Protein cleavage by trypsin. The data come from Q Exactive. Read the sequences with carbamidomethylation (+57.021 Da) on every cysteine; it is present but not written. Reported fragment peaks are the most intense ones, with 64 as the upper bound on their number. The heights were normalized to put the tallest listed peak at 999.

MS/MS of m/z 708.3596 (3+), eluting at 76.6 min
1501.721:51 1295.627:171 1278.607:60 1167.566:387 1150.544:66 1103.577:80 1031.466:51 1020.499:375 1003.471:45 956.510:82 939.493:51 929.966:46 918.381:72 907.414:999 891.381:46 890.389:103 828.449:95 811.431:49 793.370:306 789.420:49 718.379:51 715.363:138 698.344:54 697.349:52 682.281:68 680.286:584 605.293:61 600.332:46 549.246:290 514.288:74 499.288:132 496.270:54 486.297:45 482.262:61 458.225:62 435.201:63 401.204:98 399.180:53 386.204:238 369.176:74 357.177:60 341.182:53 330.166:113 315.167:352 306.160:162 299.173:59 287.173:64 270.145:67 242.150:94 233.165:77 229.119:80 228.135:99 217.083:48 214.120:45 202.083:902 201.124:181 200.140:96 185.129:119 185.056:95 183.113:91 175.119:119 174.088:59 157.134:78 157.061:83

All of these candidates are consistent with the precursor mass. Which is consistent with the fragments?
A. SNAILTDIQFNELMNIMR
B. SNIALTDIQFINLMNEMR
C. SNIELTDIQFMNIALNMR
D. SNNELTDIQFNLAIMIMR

B; SNIALTDIQFINLMNEMR. For the b and y ions, the match counts are 13 for A, 19 for B, 4 for C and 3 for D.

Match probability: 99%
Peak labels:
ion	m/z
IA-CO internal	157.134
a_2	174.088
y_1	175.119
b_2-NH3	185.056
IA internal	185.129
NI-CO internal	200.140
DI-CO internal	201.124
b_2	202.083
TD internal	217.083
NI internal	228.135
DI internal	229.119
IQ internal	242.150
a_3	287.173
NIA internal	299.173
y_2	306.160
b_3	315.167
LTD internal	330.166
DIQ internal	357.177
b_4-NH3	369.176
b_4	386.204
ALTD internal	401.204
y_3	435.201
TDIQ internal	458.225
b_5-NH3	482.262
b_5	499.288
y_4	549.246
b_6	600.332
y_5	680.286
b_7-H2O	697.349
b_7	715.363
y_6	793.370
b_8	828.449
y_7-NH3	890.389
y_7-NH3 iso1	891.381
y_7	907.414
b_9	956.510
y_8-NH3	1003.471
y_8	1020.499
b_10	1103.577
y_9-NH3	1150.544
y_9	1167.566
y_10-NH3	1278.607
y_10	1295.627